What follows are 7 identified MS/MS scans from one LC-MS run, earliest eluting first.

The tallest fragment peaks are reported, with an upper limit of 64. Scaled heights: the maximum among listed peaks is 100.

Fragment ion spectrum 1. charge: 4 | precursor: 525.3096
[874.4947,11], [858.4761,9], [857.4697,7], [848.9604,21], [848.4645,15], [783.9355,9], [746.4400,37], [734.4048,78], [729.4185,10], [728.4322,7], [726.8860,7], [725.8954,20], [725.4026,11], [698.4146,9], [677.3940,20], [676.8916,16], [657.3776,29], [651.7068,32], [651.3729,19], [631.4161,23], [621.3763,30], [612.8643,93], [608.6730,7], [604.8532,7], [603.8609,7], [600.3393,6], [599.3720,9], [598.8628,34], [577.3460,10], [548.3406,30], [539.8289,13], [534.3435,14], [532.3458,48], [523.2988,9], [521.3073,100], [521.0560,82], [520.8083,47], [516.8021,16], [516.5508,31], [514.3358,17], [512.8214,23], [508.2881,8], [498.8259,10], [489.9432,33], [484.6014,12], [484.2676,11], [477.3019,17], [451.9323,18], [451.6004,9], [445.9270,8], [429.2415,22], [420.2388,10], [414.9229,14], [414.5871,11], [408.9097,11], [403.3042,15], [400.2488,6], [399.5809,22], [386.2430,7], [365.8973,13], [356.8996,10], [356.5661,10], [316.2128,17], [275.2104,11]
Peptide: IRAKRAKEAAEQDVEKKK (almost certain, 99%)
Mass error: +3.6 ppm | Cleavages seen: 10 of 17 | Residues the ladder does not order: I1-E8
Annotation:
[874.4947,11] <y7>, [858.4761,9] <unknown>, [857.4697,7] <y7-NH3>, [848.9604,21] <b15^2 iso1>, [848.4645,15] <b15^2>, [783.9355,9] <b14^2>, [746.4400,37] <y6>, [734.4048,78] <b13^2>, [729.4185,10] <y6-NH3>, [728.4322,7] <y6-H2O>, [726.8860,7] <unknown>, [725.8954,20] <b13-NH3^2>, [725.4026,11] <b13-H2O^2>, [698.4146,9] <unknown>, [677.3940,20] <b12^2 iso1>, [676.8916,16] <b12^2>, [657.3776,29] <unknown>, [651.7068,32] <b17^3 iso1>, [651.3729,19] <b17^3>, [631.4161,23] <y5>, [621.3763,30] <unknown>, [612.8643,93] <b11^2>, [608.6730,7] <b16^3>, [604.8532,7] <unknown>, [603.8609,7] <b11-H2O^2>, [600.3393,6] <unknown>, [599.3720,9] <unknown>, [598.8628,34] <unknown>, [577.3460,10] <unknown>, [548.3406,30] <b10^2>, [539.8289,13] <b10-NH3^2>, [534.3435,14] <unknown>, [532.3458,48] <y4>, [523.2988,9] <unknown>, [521.3073,100] <parent-NH3^4 iso1>, [521.0560,82] <parent-NH3^4>, [520.8083,47] <parent-H2O^4>, [516.8021,16] <unknown>, [516.5508,31] <unknown>, [514.3358,17] <y4-H2O>, [512.8214,23] <b9^2>, [508.2881,8] <unknown>, [498.8259,10] <unknown>, [489.9432,33] <b13^3>, [484.6014,12] <unknown>, [484.2676,11] <unknown>, [477.3019,17] <b8^2>, [451.9323,18] <unknown>, [451.6004,9] <b12^3>, [445.9270,8] <unknown>, [429.2415,22] <y7-NH3^2>, [420.2388,10] <unknown>, [414.9229,14] <unknown>, [414.5871,11] <unknown>, [408.9097,11] <b11^3>, [403.3042,15] <y3>, [400.2488,6] <unknown>, [399.5809,22] <unknown>, [386.2430,7] <int. EKK>, [365.8973,13] <b10^3>, [356.8996,10] <unknown>, [356.5661,10] <unknown>, [316.2128,17] <y5^2>, [275.2104,11] <y2>

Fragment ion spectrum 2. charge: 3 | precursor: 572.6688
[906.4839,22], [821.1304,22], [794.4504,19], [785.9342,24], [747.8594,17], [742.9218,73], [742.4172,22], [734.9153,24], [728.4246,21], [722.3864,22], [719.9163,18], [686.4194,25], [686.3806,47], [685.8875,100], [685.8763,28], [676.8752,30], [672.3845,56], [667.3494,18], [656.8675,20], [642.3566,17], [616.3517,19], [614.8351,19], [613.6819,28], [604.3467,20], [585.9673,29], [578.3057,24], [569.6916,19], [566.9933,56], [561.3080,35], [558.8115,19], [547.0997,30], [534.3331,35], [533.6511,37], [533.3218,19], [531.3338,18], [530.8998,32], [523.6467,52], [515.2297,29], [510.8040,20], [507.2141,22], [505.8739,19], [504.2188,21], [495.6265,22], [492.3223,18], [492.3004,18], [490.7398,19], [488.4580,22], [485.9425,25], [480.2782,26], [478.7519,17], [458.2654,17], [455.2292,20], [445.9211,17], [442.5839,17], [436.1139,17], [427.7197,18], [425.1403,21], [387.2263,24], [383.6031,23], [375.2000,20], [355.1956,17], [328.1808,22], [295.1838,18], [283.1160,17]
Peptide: KKFAQSTNLKSHILT (highly likely, 90%)
Mass error: +6.7 ppm | Cleavages seen: 4 of 14 | Residues the ladder does not order: K2-F3, A4-H12, L14-T15
Annotation:
[906.4839,22] <unknown>, [821.1304,22] <unknown>, [794.4504,19] <y14^2>, [785.9342,24] <y14-NH3^2>, [747.8594,17] <unknown>, [742.9218,73] <unknown>, [742.4172,22] <b13^2>, [734.9153,24] <unknown>, [728.4246,21] <unknown>, [722.3864,22] <unknown>, [719.9163,18] <unknown>, [686.4194,25] <unknown>, [686.3806,47] <unknown>, [685.8875,100] <unknown>, [685.8763,28] <b12^2>, [676.8752,30] <b12-H2O^2>, [672.3845,56] <b6-H2O>, [667.3494,18] <unknown>, [656.8675,20] <y12^2>, [642.3566,17] <unknown>, [616.3517,19] <unknown>, [614.8351,19] <unknown>, [613.6819,28] <unknown>, [604.3467,20] <unknown>, [585.9673,29] <unknown>, [578.3057,24] <unknown>, [569.6916,19] <unknown>, [566.9933,56] <parent-NH3^3>, [561.3080,35] <unknown>, [558.8115,19] <unknown>, [547.0997,30] <unknown>, [534.3331,35] <unknown>, [533.6511,37] <unknown>, [533.3218,19] <unknown>, [531.3338,18] <unknown>, [530.8998,32] <unknown>, [523.6467,52] <unknown>, [515.2297,29] <unknown>, [510.8040,20] <unknown>, [507.2141,22] <unknown>, [505.8739,19] <unknown>, [504.2188,21] <unknown>, [495.6265,22] <unknown>, [492.3223,18] <unknown>, [492.3004,18] <unknown>, [490.7398,19] <unknown>, [488.4580,22] <unknown>, [485.9425,25] <unknown>, [480.2782,26] <unknown>, [478.7519,17] <unknown>, [458.2654,17] <unknown>, [455.2292,20] <unknown>, [445.9211,17] <unknown>, [442.5839,17] <unknown>, [436.1139,17] <unknown>, [427.7197,18] <unknown>, [425.1403,21] <unknown>, [387.2263,24] <b7-H2O^2>, [383.6031,23] <unknown>, [375.2000,20] <unknown>, [355.1956,17] <unknown>, [328.1808,22] <unknown>, [295.1838,18] <unknown>, [283.1160,17] <unknown>

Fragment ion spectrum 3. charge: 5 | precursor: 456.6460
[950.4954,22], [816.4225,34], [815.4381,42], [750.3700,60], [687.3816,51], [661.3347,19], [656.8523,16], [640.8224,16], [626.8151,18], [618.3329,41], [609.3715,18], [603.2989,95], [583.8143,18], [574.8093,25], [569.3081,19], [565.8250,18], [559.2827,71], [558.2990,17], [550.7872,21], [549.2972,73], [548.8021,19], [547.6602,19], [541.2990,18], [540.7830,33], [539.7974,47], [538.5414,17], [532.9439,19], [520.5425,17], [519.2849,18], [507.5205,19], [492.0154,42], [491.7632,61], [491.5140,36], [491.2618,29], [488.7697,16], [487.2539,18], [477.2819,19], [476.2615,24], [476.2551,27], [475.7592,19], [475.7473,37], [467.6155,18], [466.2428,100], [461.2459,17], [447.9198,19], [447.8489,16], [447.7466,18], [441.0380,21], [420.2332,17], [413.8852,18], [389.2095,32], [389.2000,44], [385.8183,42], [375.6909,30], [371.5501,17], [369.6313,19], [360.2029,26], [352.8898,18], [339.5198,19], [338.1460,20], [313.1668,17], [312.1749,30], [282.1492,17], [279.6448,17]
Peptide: EAVQKSRTVDSKSLFHYRQ (highly likely, 90%)
Mass error: +5.2 ppm | Cleavages seen: 7 of 18 | Residues the ladder does not order: E1-V9, S13-L14, Y17-Q19
Annotation:
[950.4954,22] <y7>, [816.4225,34] <unknown>, [815.4381,42] <unknown>, [750.3700,60] <y5>, [687.3816,51] <unknown>, [661.3347,19] <unknown>, [656.8523,16] <b12-NH3^2>, [640.8224,16] <y10^2>, [626.8151,18] <unknown>, [618.3329,41] <unknown>, [609.3715,18] <unknown>, [603.2989,95] <y4>, [583.8143,18] <unknown>, [574.8093,25] <unknown>, [569.3081,19] <unknown>, [565.8250,18] <unknown>, [559.2827,71] <unknown>, [558.2990,17] <unknown>, [550.7872,21] <unknown>, [549.2972,73] <unknown>, [548.8021,19] <unknown>, [547.6602,19] <unknown>, [541.2990,18] <unknown>, [540.7830,33] <unknown>, [539.7974,47] <y8^2>, [538.5414,17] <unknown>, [532.9439,19] <unknown>, [520.5425,17] <unknown>, [519.2849,18] <unknown>, [507.5205,19] <unknown>, [492.0154,42] <unknown>, [491.7632,61] <b9-NH3^2>, [491.5140,36] <unknown>, [491.2618,29] <unknown>, [488.7697,16] <unknown>, [487.2539,18] <unknown>, [477.2819,19] <unknown>, [476.2615,24] <unknown>, [476.2551,27] <unknown>, [475.7592,19] <unknown>, [475.7473,37] <y7^2>, [467.6155,18] <unknown>, [466.2428,100] <y3>, [461.2459,17] <unknown>, [447.9198,19] <unknown>, [447.8489,16] <unknown>, [447.7466,18] <unknown>, [441.0380,21] <unknown>, [420.2332,17] <unknown>, [413.8852,18] <unknown>, [389.2095,32] <y9^3>, [389.2000,44] <unknown>, [385.8183,42] <unknown>, [375.6909,30] <y5^2>, [371.5501,17] <unknown>, [369.6313,19] <unknown>, [360.2029,26] <y8^3>, [352.8898,18] <unknown>, [339.5198,19] <unknown>, [338.1460,20] <unknown>, [313.1668,17] <b6-H2O^2>, [312.1749,30] <unknown>, [282.1492,17] <b3-H2O>, [279.6448,17] <unknown>

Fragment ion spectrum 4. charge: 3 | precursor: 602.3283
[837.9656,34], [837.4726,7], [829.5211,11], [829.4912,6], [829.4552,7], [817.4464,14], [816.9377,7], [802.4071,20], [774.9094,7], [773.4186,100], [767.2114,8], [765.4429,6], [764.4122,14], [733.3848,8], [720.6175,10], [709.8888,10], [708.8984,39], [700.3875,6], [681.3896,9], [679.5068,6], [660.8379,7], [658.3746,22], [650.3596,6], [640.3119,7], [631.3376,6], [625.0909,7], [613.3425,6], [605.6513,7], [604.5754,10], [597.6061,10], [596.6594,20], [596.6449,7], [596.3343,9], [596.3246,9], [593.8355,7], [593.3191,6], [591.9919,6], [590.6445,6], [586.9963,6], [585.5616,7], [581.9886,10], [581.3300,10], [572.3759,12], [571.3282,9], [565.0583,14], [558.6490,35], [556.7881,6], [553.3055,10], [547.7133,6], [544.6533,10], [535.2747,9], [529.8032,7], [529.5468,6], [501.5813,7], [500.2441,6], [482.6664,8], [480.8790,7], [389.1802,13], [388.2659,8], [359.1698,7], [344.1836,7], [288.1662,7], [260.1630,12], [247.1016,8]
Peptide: MKETIMNQEKLAKLQ (highly likely, 90%)
Mass error: +2.4 ppm | Cleavages seen: 6 of 14 | Residues the ladder does not order: K2-E3, I5-Q8, E9-K10, L11-K13, L14-Q15
Annotation:
[837.9656,34] <unknown>, [837.4726,7] <y14^2>, [829.5211,11] <y7>, [829.4912,6] <unknown>, [829.4552,7] <unknown>, [817.4464,14] <unknown>, [816.9377,7] <unknown>, [802.4071,20] <unknown>, [774.9094,7] <unknown>, [773.4186,100] <b13^2>, [767.2114,8] <unknown>, [765.4429,6] <unknown>, [764.4122,14] <b13-H2O^2>, [733.3848,8] <unknown>, [720.6175,10] <unknown>, [709.8888,10] <unknown>, [708.8984,39] <y12^2>, [700.3875,6] <y12-NH3^2>, [681.3896,9] <unknown>, [679.5068,6] <unknown>, [660.8379,7] <unknown>, [658.3746,22] <y11^2>, [650.3596,6] <unknown>, [640.3119,7] <unknown>, [631.3376,6] <unknown>, [625.0909,7] <unknown>, [613.3425,6] <unknown>, [605.6513,7] <unknown>, [604.5754,10] <unknown>, [597.6061,10] <unknown>, [596.6594,20] <unknown>, [596.6449,7] <parent-NH3^3>, [596.3343,9] <unknown>, [596.3246,9] <parent-H2O^3>, [593.8355,7] <unknown>, [593.3191,6] <y10-NH3^2>, [591.9919,6] <unknown>, [590.6445,6] <unknown>, [586.9963,6] <unknown>, [585.5616,7] <unknown>, [581.9886,10] <unknown>, [581.3300,10] <unknown>, [572.3759,12] <y5>, [571.3282,9] <unknown>, [565.0583,14] <unknown>, [558.6490,35] <y14^3>, [556.7881,6] <unknown>, [553.3055,10] <unknown>, [547.7133,6] <unknown>, [544.6533,10] <unknown>, [535.2747,9] <unknown>, [529.8032,7] <unknown>, [529.5468,6] <unknown>, [501.5813,7] <unknown>, [500.2441,6] <unknown>, [482.6664,8] <unknown>, [480.8790,7] <unknown>, [389.1802,13] <b3>, [388.2659,8] <unknown>, [359.1698,7] <b6-NH3^2>, [344.1836,7] <int. ETI>, [288.1662,7] <unknown>, [260.1630,12] <y2>, [247.1016,8] <unknown>

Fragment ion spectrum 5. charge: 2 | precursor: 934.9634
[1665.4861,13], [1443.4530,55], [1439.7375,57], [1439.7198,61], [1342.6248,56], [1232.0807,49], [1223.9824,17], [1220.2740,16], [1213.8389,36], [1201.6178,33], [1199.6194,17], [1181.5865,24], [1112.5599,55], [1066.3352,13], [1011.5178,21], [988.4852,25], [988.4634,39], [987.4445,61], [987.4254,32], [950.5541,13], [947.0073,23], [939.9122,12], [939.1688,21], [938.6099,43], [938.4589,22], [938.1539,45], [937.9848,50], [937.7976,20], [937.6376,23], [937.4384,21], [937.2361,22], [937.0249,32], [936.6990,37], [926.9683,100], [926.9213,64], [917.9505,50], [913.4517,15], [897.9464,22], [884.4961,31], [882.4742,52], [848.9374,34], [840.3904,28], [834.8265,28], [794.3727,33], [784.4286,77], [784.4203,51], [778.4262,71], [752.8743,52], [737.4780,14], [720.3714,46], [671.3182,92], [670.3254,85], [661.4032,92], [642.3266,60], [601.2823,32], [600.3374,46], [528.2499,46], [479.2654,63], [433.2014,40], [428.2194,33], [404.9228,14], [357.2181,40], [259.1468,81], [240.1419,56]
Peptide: [Acetyl]-MEKPAASTEPQGSRPALG (highly likely, 90%)
Mass error: +1.3 ppm | Cleavages seen: 7 of 17 | Residues the ladder does not order: M1-P4, P10-G12, S13-R14, P15-G18
Annotation:
[1665.4861,13] <unknown>, [1443.4530,55] <unknown>, [1439.7375,57] <unknown>, [1439.7198,61] <unknown>, [1342.6248,56] <unknown>, [1232.0807,49] <unknown>, [1223.9824,17] <unknown>, [1220.2740,16] <unknown>, [1213.8389,36] <unknown>, [1201.6178,33] <unknown>, [1199.6194,17] <y12>, [1181.5865,24] <y12-H2O>, [1112.5599,55] <y11>, [1066.3352,13] <unknown>, [1011.5178,21] <y10>, [988.4852,25] <unknown>, [988.4634,39] <unknown>, [987.4445,61] <b9>, [987.4254,32] <unknown>, [950.5541,13] <unknown>, [947.0073,23] <unknown>, [939.9122,12] <unknown>, [939.1688,21] <unknown>, [938.6099,43] <unknown>, [938.4589,22] <unknown>, [938.1539,45] <unknown>, [937.9848,50] <unknown>, [937.7976,20] <unknown>, [937.6376,23] <unknown>, [937.4384,21] <unknown>, [937.2361,22] <unknown>, [937.0249,32] <unknown>, [936.6990,37] <unknown>, [926.9683,100] <unknown>, [926.9213,64] <unknown>, [917.9505,50] <unknown>, [913.4517,15] <unknown>, [897.9464,22] <unknown>, [884.4961,31] <unknown>, [882.4742,52] <y9>, [848.9374,34] <unknown>, [840.3904,28] <b8-H2O>, [834.8265,28] <unknown>, [794.3727,33] <unknown>, [784.4286,77] <unknown>, [784.4203,51] <unknown>, [778.4262,71] <unknown>, [752.8743,52] <unknown>, [737.4780,14] <unknown>, [720.3714,46] <unknown>, [671.3182,92] <unknown>, [670.3254,85] <b6>, [661.4032,92] <unknown>, [642.3266,60] <a6>, [601.2823,32] <unknown>, [600.3374,46] <y6>, [528.2499,46] <b4>, [479.2654,63] <unknown>, [433.2014,40] <unknown>, [428.2194,33] <unknown>, [404.9228,14] <unknown>, [357.2181,40] <y4>, [259.1468,81] <unknown>, [240.1419,56] <unknown>

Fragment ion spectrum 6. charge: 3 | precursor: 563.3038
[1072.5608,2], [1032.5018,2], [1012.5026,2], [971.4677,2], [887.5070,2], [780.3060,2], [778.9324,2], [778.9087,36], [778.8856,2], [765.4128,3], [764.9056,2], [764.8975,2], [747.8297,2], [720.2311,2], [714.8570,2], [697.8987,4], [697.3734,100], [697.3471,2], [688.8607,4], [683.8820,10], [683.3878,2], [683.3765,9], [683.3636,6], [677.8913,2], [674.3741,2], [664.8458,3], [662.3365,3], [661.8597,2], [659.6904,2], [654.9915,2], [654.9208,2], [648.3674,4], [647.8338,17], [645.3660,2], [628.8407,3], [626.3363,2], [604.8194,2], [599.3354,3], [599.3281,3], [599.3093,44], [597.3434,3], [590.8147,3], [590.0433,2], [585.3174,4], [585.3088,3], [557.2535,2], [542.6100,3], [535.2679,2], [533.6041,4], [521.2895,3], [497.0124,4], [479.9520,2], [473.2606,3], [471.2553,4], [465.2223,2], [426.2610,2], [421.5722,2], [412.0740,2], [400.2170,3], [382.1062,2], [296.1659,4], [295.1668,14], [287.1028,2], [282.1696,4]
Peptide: KGHYAERVGAGAPVYL (highly likely, 90%)
Mass error: +3.2 ppm | Cleavages seen: 6 of 15 | Residues the ladder does not order: K1-H3, Y4-V8, G9-A12
Annotation:
[1072.5608,2] <unknown>, [1032.5018,2] <unknown>, [1012.5026,2] <unknown>, [971.4677,2] <unknown>, [887.5070,2] <unknown>, [780.3060,2] <unknown>, [778.9324,2] <unknown>, [778.9087,36] <b15^2>, [778.8856,2] <unknown>, [765.4128,3] <unknown>, [764.9056,2] <unknown>, [764.8975,2] <unknown>, [747.8297,2] <unknown>, [720.2311,2] <unknown>, [714.8570,2] <unknown>, [697.8987,4] <unknown>, [697.3734,100] <b14^2>, [697.3471,2] <unknown>, [688.8607,4] <b14-NH3^2>, [683.8820,10] <unknown>, [683.3878,2] <unknown>, [683.3765,9] <unknown>, [683.3636,6] <y13^2>, [677.8913,2] <unknown>, [674.3741,2] <unknown>, [664.8458,3] <unknown>, [662.3365,3] <unknown>, [661.8597,2] <unknown>, [659.6904,2] <unknown>, [654.9915,2] <unknown>, [654.9208,2] <unknown>, [648.3674,4] <unknown>, [647.8338,17] <b13^2>, [645.3660,2] <unknown>, [628.8407,3] <unknown>, [626.3363,2] <unknown>, [604.8194,2] <unknown>, [599.3354,3] <unknown>, [599.3281,3] <unknown>, [599.3093,44] <b12^2>, [597.3434,3] <unknown>, [590.8147,3] <unknown>, [590.0433,2] <unknown>, [585.3174,4] <unknown>, [585.3088,3] <unknown>, [557.2535,2] <unknown>, [542.6100,3] <unknown>, [535.2679,2] <unknown>, [533.6041,4] <unknown>, [521.2895,3] <unknown>, [497.0124,4] <unknown>, [479.9520,2] <unknown>, [473.2606,3] <unknown>, [471.2553,4] <b8^2>, [465.2223,2] <unknown>, [426.2610,2] <unknown>, [421.5722,2] <unknown>, [412.0740,2] <unknown>, [400.2170,3] <unknown>, [382.1062,2] <unknown>, [296.1659,4] <unknown>, [295.1668,14] <y2>, [287.1028,2] <unknown>, [282.1696,4] <unknown>

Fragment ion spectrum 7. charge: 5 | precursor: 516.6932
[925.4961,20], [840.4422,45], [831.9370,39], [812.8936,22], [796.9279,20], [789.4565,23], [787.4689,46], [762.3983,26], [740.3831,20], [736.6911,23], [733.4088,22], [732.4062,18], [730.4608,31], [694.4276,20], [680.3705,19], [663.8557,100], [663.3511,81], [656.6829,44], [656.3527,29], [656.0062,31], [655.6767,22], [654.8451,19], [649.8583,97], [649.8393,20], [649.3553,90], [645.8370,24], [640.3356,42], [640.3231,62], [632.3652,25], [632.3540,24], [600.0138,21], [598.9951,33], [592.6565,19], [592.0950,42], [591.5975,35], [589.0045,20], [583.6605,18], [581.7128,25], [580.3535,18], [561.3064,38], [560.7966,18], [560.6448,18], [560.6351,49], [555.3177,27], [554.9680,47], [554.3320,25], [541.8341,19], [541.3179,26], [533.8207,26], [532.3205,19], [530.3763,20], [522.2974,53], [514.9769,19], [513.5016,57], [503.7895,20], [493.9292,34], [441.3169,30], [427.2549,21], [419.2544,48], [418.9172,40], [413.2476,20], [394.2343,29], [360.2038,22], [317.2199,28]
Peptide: SEYRPKIKGEHPGLSIGDVAKKLG (highly likely, 90%)
Mass error: +2.5 ppm | Cleavages seen: 8 of 23 | Residues the ladder does not order: S1-H11, P12-G13, V19-K21, K22-G24
Annotation:
[925.4961,20] <b17^2>, [840.4422,45] <b15^2>, [831.9370,39] <b15-NH3^2>, [812.8936,22] <unknown>, [796.9279,20] <b14^2>, [789.4565,23] <unknown>, [787.4689,46] <y8>, [762.3983,26] <unknown>, [740.3831,20] <b13^2>, [736.6911,23] <unknown>, [733.4088,22] <unknown>, [732.4062,18] <unknown>, [730.4608,31] <unknown>, [694.4276,20] <unknown>, [680.3705,19] <unknown>, [663.8557,100] <b11^2 iso1>, [663.3511,81] <b11^2>, [656.6829,44] <unknown>, [656.3527,29] <unknown>, [656.0062,31] <b18^3 iso1>, [655.6767,22] <b18^3>, [654.8451,19] <b11-NH3^2>, [649.8583,97] <unknown>, [649.8393,20] <unknown>, [649.3553,90] <unknown>, [645.8370,24] <unknown>, [640.3356,42] <unknown>, [640.3231,62] <unknown>, [632.3652,25] <unknown>, [632.3540,24] <unknown>, [600.0138,21] <unknown>, [598.9951,33] <unknown>, [592.6565,19] <unknown>, [592.0950,42] <unknown>, [591.5975,35] <unknown>, [589.0045,20] <unknown>, [583.6605,18] <unknown>, [581.7128,25] <unknown>, [580.3535,18] <unknown>, [561.3064,38] <unknown>, [560.7966,18] <unknown>, [560.6448,18] <unknown>, [560.6351,49] <b15^3>, [555.3177,27] <unknown>, [554.9680,47] <unknown>, [554.3320,25] <unknown>, [541.8341,19] <y11-H2O^2>, [541.3179,26] <unknown>, [533.8207,26] <unknown>, [532.3205,19] <unknown>, [530.3763,20] <unknown>, [522.2974,53] <unknown>, [514.9769,19] <unknown>, [513.5016,57] <unknown>, [503.7895,20] <unknown>, [493.9292,34] <b13^3>, [441.3169,30] <int. AKKL>, [427.2549,21] <unknown>, [419.2544,48] <y13^3 iso1>, [418.9172,40] <y13^3>, [413.2476,20] <unknown>, [394.2343,29] <y8^2>, [360.2038,22] <unknown>, [317.2199,28] <y3>

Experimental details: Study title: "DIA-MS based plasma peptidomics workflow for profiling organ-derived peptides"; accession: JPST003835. The sample derives from Mus musculus. The study builds a DIA-MS peptidomics workflow for mouse plasma, using organ-derived peptides to make empirical spectral libraries. Peptide extracts from plasma and eleven organs were acquired by DDA and DIA, used to build libraries, and then applied to plasma DIA data. Protease digestion: not performed. Instrument: timsTOF HT.